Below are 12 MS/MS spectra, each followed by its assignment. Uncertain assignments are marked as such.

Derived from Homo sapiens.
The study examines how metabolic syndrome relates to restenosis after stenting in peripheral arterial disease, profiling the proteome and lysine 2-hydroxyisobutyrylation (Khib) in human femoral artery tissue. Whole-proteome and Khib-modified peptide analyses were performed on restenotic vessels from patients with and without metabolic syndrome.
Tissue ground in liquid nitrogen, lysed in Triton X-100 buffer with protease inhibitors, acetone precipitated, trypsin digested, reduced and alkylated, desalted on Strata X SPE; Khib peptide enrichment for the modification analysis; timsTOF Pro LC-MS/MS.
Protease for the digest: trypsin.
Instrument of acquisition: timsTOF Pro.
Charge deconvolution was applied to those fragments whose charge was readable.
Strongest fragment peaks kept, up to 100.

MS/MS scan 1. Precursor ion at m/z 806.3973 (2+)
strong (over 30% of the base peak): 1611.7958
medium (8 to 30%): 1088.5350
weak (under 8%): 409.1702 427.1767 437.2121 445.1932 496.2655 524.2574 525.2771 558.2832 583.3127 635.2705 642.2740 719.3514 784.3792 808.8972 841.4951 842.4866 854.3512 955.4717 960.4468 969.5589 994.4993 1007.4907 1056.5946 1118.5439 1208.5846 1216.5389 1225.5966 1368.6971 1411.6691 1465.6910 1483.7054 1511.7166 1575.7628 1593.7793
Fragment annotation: p+ = 1611.7958, y(10)+ = 1088.5350, y(12)+ = 1411.6691, y(11)+ = 1225.5966, b(4)+ = 524.2574, y(11)-NH3+ = 1208.5846, b(13)+ = 1465.6910, a(4)+ = 496.2655, b(9)+ = 1007.4907
Sequence: VTWHPLSADEGLHK with a sodium ion in place of a proton (+21.982 Da); the site is not settled (40%)

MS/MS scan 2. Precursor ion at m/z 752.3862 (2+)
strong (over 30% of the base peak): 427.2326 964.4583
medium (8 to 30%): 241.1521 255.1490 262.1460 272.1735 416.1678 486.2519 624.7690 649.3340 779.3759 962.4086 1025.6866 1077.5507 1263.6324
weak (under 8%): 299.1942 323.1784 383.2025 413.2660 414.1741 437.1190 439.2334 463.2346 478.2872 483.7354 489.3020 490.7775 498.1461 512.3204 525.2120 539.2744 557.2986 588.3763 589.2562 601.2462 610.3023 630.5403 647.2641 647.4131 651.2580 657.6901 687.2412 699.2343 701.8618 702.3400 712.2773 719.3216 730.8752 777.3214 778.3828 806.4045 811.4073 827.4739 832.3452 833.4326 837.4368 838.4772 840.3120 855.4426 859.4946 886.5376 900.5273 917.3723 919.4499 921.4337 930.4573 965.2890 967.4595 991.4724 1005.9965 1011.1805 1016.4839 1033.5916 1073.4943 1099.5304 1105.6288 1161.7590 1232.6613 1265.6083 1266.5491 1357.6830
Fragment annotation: y(8)+ = 964.4583, b(3)+ = 427.2326, y(6)+ = 649.3340, b(2)+ = 241.1521, y(9)+ = 1077.5507, internal WIW = 486.2519, y(10)+ = 1263.6324, y(7)+ = 778.3828, y(9)++ = 539.2744, b(6)+ = 855.4426, y(5)+ = 489.3020, b(6)-H2O+ = 837.4368, b(11)+ = 1357.6830
Sequence: [+26.0157]-TLWIWEC[+57.0215]GITAK (85%)

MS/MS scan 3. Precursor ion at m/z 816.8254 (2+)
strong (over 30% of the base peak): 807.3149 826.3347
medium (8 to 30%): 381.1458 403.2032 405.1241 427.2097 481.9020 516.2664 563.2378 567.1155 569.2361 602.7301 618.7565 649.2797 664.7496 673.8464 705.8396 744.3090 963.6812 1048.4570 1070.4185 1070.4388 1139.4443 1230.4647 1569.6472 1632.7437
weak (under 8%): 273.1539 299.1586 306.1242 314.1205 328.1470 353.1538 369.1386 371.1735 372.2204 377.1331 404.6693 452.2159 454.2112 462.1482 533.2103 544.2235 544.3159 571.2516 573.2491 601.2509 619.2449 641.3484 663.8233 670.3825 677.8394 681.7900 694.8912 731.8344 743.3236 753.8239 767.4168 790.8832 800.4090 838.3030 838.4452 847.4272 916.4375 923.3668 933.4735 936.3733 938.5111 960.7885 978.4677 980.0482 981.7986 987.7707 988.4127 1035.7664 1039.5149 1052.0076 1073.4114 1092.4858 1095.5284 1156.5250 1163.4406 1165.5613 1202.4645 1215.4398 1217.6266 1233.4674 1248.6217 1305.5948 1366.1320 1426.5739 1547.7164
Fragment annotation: b(7)+ = 826.3347, y(7)+ = 807.3149, b(9)+ = 1070.4185, y(4)+ = 403.2032, b(10)+ = 1230.4647, b(5)+ = 569.2361, y(5)+ = 563.2378, internal PM[+15.9949]C[+57.0215]PV = 601.2509, b(3)+ = 353.1538, y(7)-CH4SO+ = 743.3236, b(7)-H2O++ = 404.6693, b(4)+ = 454.2112, y(8)+ = 936.3733, b(12)+ = 1426.5739, a(10)+ = 1202.4645
Sequence: HSQTDQEPM[+15.9949]C[+57.0215]PVGM (55%) or HSQTDQEP[+15.9949]MC[+57.0215]PVGM (40%)
Same sequence; the site is what is uncertain.

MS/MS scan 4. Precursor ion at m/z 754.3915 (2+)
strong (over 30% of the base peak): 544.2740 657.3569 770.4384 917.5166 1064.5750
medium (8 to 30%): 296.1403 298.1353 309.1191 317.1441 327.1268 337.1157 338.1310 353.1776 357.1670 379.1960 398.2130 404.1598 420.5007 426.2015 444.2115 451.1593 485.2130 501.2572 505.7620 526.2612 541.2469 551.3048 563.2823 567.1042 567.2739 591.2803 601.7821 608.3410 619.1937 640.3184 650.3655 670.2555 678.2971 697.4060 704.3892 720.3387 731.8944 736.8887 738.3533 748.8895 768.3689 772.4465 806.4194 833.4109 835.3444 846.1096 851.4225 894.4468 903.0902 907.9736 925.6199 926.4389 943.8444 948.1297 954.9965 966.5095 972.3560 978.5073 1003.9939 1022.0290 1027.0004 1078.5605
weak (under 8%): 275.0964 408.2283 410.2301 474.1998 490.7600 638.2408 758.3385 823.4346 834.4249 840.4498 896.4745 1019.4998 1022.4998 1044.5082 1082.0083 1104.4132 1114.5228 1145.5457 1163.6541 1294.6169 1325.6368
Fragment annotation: y(5)+ = 544.2740, y(9)+ = 1064.5750, y(8)+ = 917.5166, y(6)+ = 657.3569, y(7)+ = 770.4384, b(4)-H2O+ = 327.1268, b(7)-H2O+ = 720.3387, b(6)+ = 591.2803, y(6)-NH3+ = 640.3184, b(8)+ = 851.4225, a(6)+ = 563.2823, b(8)-H2O+ = 833.4109, b(5)-H2O+ = 426.2015, b(7)+ = 738.3533, b(5)+ = 444.2115, a(8)+ = 823.4346, internal FFI = 408.2283, y(10)+ = 1163.6541
Sequence: GDATVFFILPN[+0.9840]QGK (65%) or GDATVFFILPNQ[+0.9840]GK (25%)
Same sequence; the site is what is uncertain.

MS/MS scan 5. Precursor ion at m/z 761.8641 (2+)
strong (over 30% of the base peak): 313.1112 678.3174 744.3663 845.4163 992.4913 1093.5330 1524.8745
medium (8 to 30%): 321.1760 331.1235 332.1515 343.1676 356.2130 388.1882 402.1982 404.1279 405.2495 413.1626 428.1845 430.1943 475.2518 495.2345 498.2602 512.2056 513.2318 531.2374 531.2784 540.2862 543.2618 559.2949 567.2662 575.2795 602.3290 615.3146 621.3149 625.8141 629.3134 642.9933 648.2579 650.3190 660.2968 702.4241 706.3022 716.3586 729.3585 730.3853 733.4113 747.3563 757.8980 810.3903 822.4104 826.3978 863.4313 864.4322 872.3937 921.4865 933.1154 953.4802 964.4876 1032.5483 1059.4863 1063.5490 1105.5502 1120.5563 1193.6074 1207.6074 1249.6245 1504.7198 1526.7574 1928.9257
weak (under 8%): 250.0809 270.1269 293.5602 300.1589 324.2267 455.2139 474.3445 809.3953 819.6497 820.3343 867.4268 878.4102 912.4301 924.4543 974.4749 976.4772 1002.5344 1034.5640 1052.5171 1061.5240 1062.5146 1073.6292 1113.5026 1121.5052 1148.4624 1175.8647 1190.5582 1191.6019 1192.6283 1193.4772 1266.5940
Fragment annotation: y(10)+ = 1093.5330, y(9)+ = 992.4913, y(7)+ = 744.3663, y(8)+ = 845.4163, b(4)-H2O+ = 313.1112, b(7)+ = 678.3174, y(12)+ = 1249.6245, a(5)+ = 402.1982, y(5)+ = 475.2518, b(7)-H2O+ = 660.2968, b(4)+ = 331.1235, b(6)-H2O+ = 513.2318, b(5)+ = 430.1943, b(6)+ = 531.2374, y(6)-H2O+ = 540.2862, a(7)+ = 650.3190, y(9)-H2O+ = 974.4749
Sequence: DASGVTFTWT[-18.0106]PSSGK (85%)

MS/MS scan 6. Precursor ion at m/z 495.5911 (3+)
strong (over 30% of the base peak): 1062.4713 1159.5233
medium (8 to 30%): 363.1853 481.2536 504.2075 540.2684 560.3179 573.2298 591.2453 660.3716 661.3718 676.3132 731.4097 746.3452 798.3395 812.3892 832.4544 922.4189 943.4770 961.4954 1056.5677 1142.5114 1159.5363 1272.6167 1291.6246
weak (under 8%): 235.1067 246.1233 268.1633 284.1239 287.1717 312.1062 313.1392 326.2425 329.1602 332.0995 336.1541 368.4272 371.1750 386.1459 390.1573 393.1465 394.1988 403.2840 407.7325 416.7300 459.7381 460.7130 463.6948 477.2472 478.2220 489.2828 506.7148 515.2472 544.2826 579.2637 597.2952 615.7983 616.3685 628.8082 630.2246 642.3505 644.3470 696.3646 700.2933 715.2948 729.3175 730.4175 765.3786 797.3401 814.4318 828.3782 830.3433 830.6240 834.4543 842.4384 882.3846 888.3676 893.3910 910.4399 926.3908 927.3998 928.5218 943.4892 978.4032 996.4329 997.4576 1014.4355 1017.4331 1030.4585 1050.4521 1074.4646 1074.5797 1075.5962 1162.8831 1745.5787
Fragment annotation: y(10)+ = 1159.5233, y(9)+ = 1062.4713, y(11)+ = 1272.6167, y(10)-NH3+ = 1142.5114, y(6)+ = 676.3132, y(3)+ = 363.1853, b(3)+ = 326.2425, y(5)+ = 579.2637, y(4)+ = 478.2220
Sequence: LVIPN[+0.9840]RDPTDESK (95%)

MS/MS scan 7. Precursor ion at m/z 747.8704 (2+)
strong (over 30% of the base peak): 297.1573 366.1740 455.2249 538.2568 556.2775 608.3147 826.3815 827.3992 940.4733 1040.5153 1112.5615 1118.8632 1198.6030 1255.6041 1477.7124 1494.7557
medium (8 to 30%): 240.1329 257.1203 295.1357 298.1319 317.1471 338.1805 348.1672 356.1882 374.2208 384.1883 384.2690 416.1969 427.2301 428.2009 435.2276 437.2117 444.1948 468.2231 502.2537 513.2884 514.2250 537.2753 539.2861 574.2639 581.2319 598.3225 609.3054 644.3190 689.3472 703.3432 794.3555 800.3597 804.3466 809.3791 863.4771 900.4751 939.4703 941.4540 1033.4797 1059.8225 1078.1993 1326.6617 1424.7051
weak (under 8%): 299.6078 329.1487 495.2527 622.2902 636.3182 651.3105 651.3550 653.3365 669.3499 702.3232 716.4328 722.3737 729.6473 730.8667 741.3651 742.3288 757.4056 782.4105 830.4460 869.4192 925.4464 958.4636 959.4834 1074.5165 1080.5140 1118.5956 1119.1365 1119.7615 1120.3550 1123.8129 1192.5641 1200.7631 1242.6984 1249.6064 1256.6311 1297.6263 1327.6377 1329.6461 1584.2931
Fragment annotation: y(11)+ = 1040.5153, y(9)-H2O+ = 826.3815, b(4)-H2O+ = 366.1740, b(5)+ = 455.2249, y(13)+ = 1198.6030, b(3)+ = 297.1573, b(6)-NH3+ = 537.2753, b(5)-H2O+ = 437.2117, y(14)+ = 1326.6617, internal AAP = 240.1329, y(6)-H2O+ = 539.2861, a(5)+ = 427.2301, y(10)+ = 941.4540, b(4)+ = 384.1883, b(12)+ = 1080.5140, b(8)+ = 722.3737, b(7)+ = 651.3550
Sequence: APQSAVPADTAAAPEV (90%)

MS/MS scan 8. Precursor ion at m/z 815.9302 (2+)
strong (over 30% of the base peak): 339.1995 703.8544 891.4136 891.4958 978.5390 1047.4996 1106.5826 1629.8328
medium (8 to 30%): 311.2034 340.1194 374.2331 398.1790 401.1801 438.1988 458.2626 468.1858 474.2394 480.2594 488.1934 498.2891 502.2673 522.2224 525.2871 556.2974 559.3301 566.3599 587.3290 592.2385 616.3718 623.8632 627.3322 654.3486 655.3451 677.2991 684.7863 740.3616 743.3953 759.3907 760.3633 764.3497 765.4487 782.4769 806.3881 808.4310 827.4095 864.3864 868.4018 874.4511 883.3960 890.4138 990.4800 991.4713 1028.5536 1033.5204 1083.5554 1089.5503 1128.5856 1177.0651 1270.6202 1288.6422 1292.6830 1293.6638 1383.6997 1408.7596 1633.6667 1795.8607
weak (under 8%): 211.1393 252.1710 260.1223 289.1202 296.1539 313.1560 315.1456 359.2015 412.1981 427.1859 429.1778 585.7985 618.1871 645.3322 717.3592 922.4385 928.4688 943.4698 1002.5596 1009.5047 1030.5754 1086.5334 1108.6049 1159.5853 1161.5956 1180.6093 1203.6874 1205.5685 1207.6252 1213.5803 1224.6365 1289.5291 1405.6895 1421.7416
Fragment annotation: b(3)+ = 339.1995, y(9)+ = 978.5390, y(8)+ = 891.4958, y(10)+ = 1106.5826, b(4)+ = 525.2871, y(10)-NH3+ = 1089.5503, y(4)+ = 374.2331, y(11)+ = 1292.6830, y(8)-NH3+ = 874.4511, b(9)+ = 1128.5856, y(6)+ = 616.3718, b(6)+ = 740.3616, a(3)+ = 311.2034
Sequence: [+26.0157]-IAQWQSFQLEGGLK (85%)

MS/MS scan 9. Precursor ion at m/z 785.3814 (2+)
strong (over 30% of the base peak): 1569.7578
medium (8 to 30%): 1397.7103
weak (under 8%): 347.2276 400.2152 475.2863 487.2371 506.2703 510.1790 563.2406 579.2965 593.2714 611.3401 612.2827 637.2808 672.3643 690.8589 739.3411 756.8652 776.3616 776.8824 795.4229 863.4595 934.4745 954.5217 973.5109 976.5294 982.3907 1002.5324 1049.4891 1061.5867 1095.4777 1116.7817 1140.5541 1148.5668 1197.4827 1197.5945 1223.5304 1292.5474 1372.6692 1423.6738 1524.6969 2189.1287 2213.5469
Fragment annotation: p+ = 1569.7578, y(12)+ = 1397.7103, p-H2O++ = 776.3616, p-NH3++ = 776.8824, b(5)+ = 510.1790, b(12)-H2O+ = 1292.5474, y(13)++ = 756.8652, y(3)+ = 347.2276, b(11)+ = 1223.5304, b(10)+ = 1095.4777, b(9)+ = 982.3907, y(10)+ = 1197.5945, y(4)+ = 475.2863, b(13)+ = 1423.6738
Sequence: GDSIDQC[+57.0215]ALIQSIK and a sodium ion in place of a proton (+21.982 Da), position not fixed by the fragments (90%)

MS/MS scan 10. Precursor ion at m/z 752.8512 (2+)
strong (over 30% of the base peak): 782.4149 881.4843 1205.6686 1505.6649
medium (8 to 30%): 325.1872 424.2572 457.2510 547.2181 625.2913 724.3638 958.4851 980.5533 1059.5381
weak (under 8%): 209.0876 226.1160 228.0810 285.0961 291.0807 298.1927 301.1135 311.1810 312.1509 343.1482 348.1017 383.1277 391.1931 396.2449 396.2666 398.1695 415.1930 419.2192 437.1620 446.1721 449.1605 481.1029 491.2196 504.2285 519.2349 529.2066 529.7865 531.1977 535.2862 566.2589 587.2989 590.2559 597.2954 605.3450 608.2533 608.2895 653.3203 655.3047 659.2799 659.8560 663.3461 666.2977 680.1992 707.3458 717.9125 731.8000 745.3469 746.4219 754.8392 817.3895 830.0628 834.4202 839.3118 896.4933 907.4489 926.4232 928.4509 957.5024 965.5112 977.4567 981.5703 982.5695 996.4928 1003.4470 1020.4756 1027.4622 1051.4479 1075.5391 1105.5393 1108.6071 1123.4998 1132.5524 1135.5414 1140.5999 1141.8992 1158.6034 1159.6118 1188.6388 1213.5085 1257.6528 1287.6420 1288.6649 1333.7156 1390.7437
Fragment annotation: y(9)+ = 958.4851, y(10)+ = 1059.5381, b(5)+ = 547.2181, b(5)-H2O+ = 529.2066, b(4)+ = 446.1721, y(11)+ = 1158.6034, y(11)-H2O+ = 1140.5999, y(12)+ = 1287.6420, b(12)-NH3+ = 1213.5085
Sequence: GC[+57.0215]EVTPDVN[+0.9840]ISGQK (65%)

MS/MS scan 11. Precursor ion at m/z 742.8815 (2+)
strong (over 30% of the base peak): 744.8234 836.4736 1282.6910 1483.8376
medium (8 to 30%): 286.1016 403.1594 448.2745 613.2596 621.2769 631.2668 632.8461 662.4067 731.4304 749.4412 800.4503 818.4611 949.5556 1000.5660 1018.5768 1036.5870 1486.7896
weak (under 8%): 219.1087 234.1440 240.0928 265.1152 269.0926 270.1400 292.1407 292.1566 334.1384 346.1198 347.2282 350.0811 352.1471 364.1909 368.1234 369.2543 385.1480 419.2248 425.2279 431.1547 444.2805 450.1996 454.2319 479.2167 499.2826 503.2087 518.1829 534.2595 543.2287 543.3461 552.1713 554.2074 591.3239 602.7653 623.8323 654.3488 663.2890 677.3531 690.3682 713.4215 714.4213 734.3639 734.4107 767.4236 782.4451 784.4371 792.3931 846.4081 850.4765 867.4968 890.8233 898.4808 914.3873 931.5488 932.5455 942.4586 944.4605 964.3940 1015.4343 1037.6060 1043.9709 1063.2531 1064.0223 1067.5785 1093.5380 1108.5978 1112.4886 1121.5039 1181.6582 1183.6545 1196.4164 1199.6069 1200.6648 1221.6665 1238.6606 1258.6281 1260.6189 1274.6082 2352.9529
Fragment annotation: nothing assigned
Sequence: no peptide assigned

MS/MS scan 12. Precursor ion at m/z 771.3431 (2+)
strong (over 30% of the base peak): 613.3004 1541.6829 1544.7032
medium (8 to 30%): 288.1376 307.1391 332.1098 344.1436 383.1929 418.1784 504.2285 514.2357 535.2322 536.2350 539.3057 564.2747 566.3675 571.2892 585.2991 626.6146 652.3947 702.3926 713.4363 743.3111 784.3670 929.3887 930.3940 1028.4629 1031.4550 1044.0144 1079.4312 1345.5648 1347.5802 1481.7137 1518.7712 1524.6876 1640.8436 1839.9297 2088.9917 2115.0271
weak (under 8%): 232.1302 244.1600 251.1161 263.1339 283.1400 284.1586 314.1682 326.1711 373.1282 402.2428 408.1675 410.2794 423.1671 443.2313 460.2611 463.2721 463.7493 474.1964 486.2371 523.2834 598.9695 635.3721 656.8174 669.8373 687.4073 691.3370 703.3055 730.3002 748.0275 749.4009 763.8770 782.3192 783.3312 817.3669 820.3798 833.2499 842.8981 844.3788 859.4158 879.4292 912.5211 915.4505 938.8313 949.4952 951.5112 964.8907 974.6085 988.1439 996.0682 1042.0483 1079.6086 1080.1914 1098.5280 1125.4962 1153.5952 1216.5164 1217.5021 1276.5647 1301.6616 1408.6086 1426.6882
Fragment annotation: p+ = 1541.6829, b(6)+ = 613.3004, y(8)+ = 1028.4629, b(5)+ = 514.2357, y(7)+ = 929.3887, y(11)+ = 1345.5648, b(4)+ = 383.1929, y(2)+ = 307.1391, y(3)-H2O+ = 418.1784, b(3)+ = 326.1711, a(5)+ = 486.2371, y(6)+ = 782.3192, y(10)+ = 1216.5164
Sequence: PVEGMVFC[+57.0215]SVEC[+57.0215]K (99%)